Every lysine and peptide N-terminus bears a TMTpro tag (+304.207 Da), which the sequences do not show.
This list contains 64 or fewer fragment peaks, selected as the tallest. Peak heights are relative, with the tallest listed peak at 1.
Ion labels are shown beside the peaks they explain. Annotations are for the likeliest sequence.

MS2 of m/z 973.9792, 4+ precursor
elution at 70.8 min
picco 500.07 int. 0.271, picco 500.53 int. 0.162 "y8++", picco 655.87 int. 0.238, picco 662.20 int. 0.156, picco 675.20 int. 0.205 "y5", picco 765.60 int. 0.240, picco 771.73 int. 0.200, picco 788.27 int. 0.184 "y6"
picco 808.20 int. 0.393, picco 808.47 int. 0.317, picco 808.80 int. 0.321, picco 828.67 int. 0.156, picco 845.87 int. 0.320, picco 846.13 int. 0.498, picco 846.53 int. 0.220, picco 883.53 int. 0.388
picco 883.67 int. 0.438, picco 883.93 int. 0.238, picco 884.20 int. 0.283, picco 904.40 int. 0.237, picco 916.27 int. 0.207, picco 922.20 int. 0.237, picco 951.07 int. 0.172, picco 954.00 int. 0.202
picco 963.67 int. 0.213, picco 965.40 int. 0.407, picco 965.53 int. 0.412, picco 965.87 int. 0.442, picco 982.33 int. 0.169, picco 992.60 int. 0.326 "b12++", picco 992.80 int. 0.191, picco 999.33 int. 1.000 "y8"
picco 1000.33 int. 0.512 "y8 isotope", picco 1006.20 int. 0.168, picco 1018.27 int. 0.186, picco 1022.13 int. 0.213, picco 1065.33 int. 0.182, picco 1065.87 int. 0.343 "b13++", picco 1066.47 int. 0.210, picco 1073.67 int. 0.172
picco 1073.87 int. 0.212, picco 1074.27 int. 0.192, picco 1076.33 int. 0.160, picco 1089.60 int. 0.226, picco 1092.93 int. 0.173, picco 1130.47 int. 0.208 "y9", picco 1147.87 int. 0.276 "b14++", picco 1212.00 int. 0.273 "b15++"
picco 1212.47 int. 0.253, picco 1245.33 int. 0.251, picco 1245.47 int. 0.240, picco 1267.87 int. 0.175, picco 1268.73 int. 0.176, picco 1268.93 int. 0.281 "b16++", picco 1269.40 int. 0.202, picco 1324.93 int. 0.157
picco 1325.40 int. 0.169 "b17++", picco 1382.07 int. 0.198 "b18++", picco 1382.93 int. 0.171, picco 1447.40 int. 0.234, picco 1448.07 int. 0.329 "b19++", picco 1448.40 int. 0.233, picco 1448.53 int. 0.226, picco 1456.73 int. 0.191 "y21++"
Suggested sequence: ADNNFN(+0.98)KEQQNAFYEILNMPNLNEEQR
ID confidence: very weak, 20%
Other candidates: ADN(+0.98)NFNKEQQNAFYEILNMPNLNEEQR (very weak, 15%); ADNN(+0.98)FNKEQQNAFYEILNMPNLNEEQR (very weak, 15%); ADNNFNKEQQN(+0.98)AFYEILNMPNLNEEQR (very weak, 10%); none of these (weak, 40%)

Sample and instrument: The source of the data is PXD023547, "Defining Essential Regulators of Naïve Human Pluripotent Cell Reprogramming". The sample comes from Homo sapiens. Recorded for this sample: material: pluripotent stem cell chromatin; extract: anti-PCGF3+5 chromatin immunoprecipitation (RIME). The peptides come from proteins digested with trypsin. Spectra were recorded on Orbitrap Fusion Lumos using CID fragmentation. The fragment scans are low resolution (about ±0.5 m/z).